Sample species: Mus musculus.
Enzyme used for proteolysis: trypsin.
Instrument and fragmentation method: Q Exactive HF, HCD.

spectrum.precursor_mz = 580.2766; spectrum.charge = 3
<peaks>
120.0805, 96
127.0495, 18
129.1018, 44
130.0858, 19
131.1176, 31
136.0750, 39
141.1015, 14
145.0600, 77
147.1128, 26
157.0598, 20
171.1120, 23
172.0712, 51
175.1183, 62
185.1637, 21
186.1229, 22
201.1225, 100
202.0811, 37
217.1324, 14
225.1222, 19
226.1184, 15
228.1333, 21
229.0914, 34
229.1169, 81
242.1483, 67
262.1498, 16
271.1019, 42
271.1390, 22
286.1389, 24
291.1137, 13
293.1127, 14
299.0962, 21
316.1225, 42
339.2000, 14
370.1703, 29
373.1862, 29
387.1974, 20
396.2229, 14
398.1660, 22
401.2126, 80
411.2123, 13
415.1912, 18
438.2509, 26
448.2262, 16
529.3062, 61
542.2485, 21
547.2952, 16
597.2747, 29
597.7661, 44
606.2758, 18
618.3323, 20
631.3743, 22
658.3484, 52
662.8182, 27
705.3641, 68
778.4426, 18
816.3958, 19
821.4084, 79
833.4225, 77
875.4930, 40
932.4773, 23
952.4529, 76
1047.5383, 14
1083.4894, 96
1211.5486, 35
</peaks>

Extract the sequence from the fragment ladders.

For the precursor at m/z 580.2766 in charge state 3+, the neutral mass is 1737.808 Da.

y series, C-terminal residue first, counted from water plus a proton (19.018):
y1 175.1183: +156.1005 = R
y3 401.2126: +226.0943 = a gap consistent with E + P
y4 529.3062: +128.0936 = K
y5 658.3484: +129.0422 = E
y6 821.4084: +163.0600 = Y
y7 952.4529: +131.0445 = M
y8 1083.4894: +131.0365 = M
y9 1211.5486: +128.0592 = Q
Intact peptide (MH+) less the final y ion: 527.27 = an open gap

Reading the b ions from the N-terminus, with a proton (1.007) as the start:
b2 145.0600: +144.0527 = a gap consistent with G + S
b3 202.0811: +57.0211 = G
b4 316.1225: +114.0414 = N
b5 415.1912: +99.0687 = V

b 415.1912 plus y 1211.5486 differs from the neutral mass plus two protons by 113.08 = L/I

Combined: {144.0527}GNVLQMMYEK{226.0943}R. These steps give only the mass of each gap. I and L are not distinguished.

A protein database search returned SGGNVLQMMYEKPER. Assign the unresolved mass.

SG accounts for the 144.0527 gap (calc. 144.053).
PE accounts for the 226.0943 gap (calc. 226.095).
The whole peptide comes to 1737.818 Da, against 1737.808 measured.

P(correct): 99%
Labelled peaks:
127.0495  b2-H2O
136.0750  Imm-Y
145.0600  b2
172.0712  GN internal
175.1183  y1
202.0811  b3
229.0914  GGN internal
242.1483  LQ internal
271.1390  GNV internal
293.1127  YE internal
299.0962  b4-NH3
316.1225  b4
373.1862  LQM internal
387.1974  a5
398.1660  b5-NH3
401.2126  y3
411.2123  y6^2
415.1912  b5
529.3062  y4
542.2485  y8^2
597.2747  y9-H2O^2
597.7661  y9-NH3^2
606.2758  y9^2
658.3484  y5
662.8182  y10^2
821.4084  y6
952.4529  y7
1083.4894  y8
1211.5486  y9
Likely interfering peptide: LGDPFQATLAK (2+), giving y1 147.1128, b2 171.1120, b3 286.1389, y6 631.3743, y7 778.4426, y8 875.4930, y10 1047.5383